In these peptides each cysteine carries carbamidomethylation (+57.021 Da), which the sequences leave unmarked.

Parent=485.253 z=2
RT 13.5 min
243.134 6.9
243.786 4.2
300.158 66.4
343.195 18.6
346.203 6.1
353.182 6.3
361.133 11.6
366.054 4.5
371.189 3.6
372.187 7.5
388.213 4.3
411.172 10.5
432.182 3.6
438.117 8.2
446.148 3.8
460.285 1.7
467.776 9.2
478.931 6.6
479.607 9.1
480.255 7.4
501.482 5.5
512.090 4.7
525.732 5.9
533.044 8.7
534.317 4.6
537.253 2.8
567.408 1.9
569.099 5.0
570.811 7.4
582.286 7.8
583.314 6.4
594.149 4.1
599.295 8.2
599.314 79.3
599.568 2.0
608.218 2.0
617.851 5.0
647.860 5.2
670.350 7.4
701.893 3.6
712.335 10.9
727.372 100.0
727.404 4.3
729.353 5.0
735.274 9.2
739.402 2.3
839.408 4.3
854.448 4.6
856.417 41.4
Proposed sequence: IEGAPPETR (0.99)
Calculated monoisotopic mass: 968.4927 Da
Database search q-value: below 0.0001
Protein match: 1-acyl-sn-glycerol-3-phosphate acyltransferase (CCNA_01977, A0A0H3C8N9)
Protein positions: 23-31
Measured neutral mass: 968.491 Da
Residues the ladder does not order: P5-R9
What each peak is:
* 243.134 = b(2)
* 300.158 = b(3)
* 343.195 = a(4)
* 353.182 = b(4)-H2O
* 371.189 = b(4)
* 582.286 = y(5)-NH3
* 599.314 = y(5)
* 670.350 = y(6)
* 727.372 = y(7)
* 856.417 = y(8)

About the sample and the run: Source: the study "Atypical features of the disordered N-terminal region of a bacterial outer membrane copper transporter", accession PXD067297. Biological source: Caulobacter vibrioides NA1000. Sample conditions: strain: NA1000; medium: PYE. Peptides were produced with trypsin as the protease. Instrument of acquisition: timsTOF Pro.